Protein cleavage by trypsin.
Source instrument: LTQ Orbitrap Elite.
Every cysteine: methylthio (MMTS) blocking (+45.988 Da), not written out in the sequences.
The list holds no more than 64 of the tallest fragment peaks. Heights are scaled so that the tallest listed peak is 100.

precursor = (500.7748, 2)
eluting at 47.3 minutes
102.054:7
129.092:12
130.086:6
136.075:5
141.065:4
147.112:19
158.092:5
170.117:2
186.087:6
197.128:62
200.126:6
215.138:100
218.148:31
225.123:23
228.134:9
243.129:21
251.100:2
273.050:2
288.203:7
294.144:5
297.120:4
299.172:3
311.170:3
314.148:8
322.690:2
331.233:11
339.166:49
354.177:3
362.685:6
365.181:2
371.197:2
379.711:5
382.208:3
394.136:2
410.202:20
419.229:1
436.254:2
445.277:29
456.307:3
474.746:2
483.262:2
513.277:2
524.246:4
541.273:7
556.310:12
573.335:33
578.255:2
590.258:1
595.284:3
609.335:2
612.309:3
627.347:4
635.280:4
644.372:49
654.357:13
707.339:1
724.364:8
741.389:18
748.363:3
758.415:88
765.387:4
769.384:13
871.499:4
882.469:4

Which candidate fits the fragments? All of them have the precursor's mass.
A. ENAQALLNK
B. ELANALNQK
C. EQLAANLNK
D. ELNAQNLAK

The peptide is ELNAQNLAK (D). Matched b and y ion counts: 3 for A, 7 for B, 5 for C and 11 for D.

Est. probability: 99%
Peaks accounted for:
215.138  a2
758.415  y7
644.372  y6
339.166  b3-H2O
573.335  y5
218.148  y2
445.277  y4
225.123  b2-H2O
410.202  b4-H2O
147.112  y1
741.389  y7-NH3
556.310  y5-NH3
331.233  y3
228.134  int(LN)
314.148  int(NAQ)
102.054  a1
130.086  y1-NH3
186.087  int(NA)
158.092  int(NA-CO)
379.711  y7++
627.347  y6-NH3
765.387  b7-H2O
871.499  y8
299.172  int(LNA)
371.197  y7-NH3++
322.690  y6++
436.254  y8++